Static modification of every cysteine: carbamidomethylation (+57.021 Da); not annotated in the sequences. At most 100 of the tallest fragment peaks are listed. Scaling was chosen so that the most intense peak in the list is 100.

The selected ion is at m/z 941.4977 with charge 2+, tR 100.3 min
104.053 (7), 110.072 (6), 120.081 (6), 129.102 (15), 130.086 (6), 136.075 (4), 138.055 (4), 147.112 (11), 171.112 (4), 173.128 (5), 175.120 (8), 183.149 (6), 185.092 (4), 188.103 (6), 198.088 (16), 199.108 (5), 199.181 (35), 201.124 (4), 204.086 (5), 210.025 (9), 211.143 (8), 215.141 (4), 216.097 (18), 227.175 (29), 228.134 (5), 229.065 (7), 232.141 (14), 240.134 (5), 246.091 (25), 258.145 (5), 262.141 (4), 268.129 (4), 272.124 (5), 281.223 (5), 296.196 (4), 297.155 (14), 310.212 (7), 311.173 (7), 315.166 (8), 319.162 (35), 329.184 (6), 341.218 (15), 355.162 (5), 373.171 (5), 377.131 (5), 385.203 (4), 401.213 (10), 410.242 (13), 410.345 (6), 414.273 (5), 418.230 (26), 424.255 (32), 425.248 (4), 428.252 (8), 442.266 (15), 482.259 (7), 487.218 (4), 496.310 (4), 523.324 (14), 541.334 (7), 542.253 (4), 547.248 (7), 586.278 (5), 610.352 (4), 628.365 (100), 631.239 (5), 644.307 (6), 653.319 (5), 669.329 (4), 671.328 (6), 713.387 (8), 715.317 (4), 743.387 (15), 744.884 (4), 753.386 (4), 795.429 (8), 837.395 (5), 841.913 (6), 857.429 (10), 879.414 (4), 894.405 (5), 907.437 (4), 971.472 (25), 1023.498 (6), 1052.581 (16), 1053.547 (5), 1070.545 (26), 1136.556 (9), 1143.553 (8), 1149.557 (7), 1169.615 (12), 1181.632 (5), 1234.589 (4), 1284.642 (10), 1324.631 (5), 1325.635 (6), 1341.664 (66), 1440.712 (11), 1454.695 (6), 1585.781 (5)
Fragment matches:
y1-H2O+: 129.102
y1-NH3+: 130.086
y1+: 147.112
int. TV-CO: 173.128
int. PI-CO: 183.149
int. NT-CO: 188.103
int. NT-H2O: 198.088
a2+: 199.181
int. TV: 201.124
int. PI: 211.143
int. NT: 216.097
b2+: 227.175
int. IN: 228.134
int. TVG-H2O: 240.134
int. TVG: 258.145
y2+: 262.141
int. VGD: 272.124
int. NTV-H2O: 297.155
int. PIV: 310.212
int. INT-H2O: 311.173
int. NTV: 315.166
y3+: 319.162
int. INT: 329.184
b3+: 341.218
int. TVGD: 373.171
a4+: 414.273
y4+: 418.230
b4-H2O+: 424.255
int. INTV: 428.252
b4+: 442.266
int. PIVGD: 482.259
b5-H2O+: 523.324
b5+: 541.334
y6-H2O+: 610.352
y6+: 628.365
y13++: 671.328
b7+: 713.387
y7+: 743.387
b8-NH3+: 795.429
y8+: 857.429
y9+: 971.472
y10+: 1070.545
y11+: 1169.615
y12+: 1284.642
y13-NH3+: 1324.631
y13-NH3+ M+1: 1325.635
y13+: 1341.664
Putative peptide: LINTVGDVVNNDPIVGDK (firm)
Chemical formula: C81H136N22O29
Precursor error: -1.9 ppm
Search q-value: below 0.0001
Observed mass: 1880.981 Da
Residues whose order the peaks leave open: P13-I14

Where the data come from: Sample source (organism): Dreissena rostriformis bugensis. Conditions of this sample: material: digestive gland. The protease used was trypsin. For these measurements the instrument was Q Exactive HF-X.